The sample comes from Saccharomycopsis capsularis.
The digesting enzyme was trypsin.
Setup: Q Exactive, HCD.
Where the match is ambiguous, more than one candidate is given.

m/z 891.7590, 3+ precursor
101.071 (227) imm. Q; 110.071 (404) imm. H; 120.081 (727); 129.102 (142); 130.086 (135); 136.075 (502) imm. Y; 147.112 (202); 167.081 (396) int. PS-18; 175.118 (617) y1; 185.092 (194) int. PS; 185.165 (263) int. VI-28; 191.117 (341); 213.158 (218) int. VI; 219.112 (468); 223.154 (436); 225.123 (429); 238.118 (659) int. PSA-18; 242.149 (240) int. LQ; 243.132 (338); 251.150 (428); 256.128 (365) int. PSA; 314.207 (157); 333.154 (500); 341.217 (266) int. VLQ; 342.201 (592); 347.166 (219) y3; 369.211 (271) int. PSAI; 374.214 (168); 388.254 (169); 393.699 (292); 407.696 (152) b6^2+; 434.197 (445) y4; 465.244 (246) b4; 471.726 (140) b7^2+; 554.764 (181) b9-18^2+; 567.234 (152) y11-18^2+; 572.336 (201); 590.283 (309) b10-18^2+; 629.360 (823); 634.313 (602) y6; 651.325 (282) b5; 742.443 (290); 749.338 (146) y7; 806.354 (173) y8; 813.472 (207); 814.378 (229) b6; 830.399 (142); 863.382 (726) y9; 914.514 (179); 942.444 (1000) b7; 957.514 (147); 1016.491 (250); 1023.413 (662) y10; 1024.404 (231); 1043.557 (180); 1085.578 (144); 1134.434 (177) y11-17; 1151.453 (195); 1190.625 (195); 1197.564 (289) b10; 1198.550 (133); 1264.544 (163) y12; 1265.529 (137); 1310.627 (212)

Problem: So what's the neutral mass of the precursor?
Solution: (m/z − 1.00728) × 3 = 2672.255 Da.

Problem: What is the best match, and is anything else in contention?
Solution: HVIDWYQPSAIVLQC(+57.02)GGDSLSGDR (secure)

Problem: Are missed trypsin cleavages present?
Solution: It has none.

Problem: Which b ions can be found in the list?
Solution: b4, b5, b6, b7 and b10.

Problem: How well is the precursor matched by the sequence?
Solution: The calculated m/z equals 891.7624; accordingly, the error equals -3.8 ppm.

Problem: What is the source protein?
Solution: Histone deacetylase (DASC09_049990, A0AAV5QSG5, Saccharomycopsis crataegensis), residues 257 to 280.